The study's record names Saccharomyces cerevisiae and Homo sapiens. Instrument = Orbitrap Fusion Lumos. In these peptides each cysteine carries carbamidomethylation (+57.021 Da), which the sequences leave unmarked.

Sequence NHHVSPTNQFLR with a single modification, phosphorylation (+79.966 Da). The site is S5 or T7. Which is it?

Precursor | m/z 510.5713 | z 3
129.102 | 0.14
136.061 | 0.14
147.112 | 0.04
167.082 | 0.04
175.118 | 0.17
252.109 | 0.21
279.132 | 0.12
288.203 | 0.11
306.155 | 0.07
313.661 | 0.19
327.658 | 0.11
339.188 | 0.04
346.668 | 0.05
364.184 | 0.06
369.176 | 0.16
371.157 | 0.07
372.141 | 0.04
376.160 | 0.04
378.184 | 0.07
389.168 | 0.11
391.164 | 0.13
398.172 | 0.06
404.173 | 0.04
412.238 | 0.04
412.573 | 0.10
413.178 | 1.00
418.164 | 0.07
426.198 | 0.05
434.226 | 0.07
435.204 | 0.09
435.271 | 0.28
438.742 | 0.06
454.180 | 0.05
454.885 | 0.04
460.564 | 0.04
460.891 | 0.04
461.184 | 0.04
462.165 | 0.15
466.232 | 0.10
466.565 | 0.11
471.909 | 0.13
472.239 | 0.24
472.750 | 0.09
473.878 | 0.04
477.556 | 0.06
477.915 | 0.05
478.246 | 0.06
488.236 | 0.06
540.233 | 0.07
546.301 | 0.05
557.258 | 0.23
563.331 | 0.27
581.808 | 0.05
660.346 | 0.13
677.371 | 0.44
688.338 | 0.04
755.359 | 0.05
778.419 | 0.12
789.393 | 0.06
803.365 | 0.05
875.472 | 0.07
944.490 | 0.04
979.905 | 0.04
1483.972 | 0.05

Judged by y6 at 778.419 and y7 at 875.472, the fit is to S5 and not to T7. The peptide is NHHVS[Phospho]PTNQFLR, with the modification on S5.

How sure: 0.99
Ions assigned: 175.118: y1 | 252.109: b2 | 279.132: b5-98^2 | 288.203: y2 | 327.658: b6-98^2 | 339.188: y5^2 | 371.157: b3-18 | 372.141: b3-17 | 378.184: b7-98^2 | 389.168: b3 | 418.164: b7-18^2 | 435.204: b8-98^2 | 435.271: y3 | 472.750: y8-98^2 | 477.915: p-98^3 | 478.246: p-98^3 isotope | 488.236: b4 | 546.301: y4-17 | 557.258: b5-98 | 563.331: y4 | 660.346: y5-17 | 677.371: y5 | 755.359: b7-98 | 778.419: y6 | 875.472: y7 | 944.490: y8-98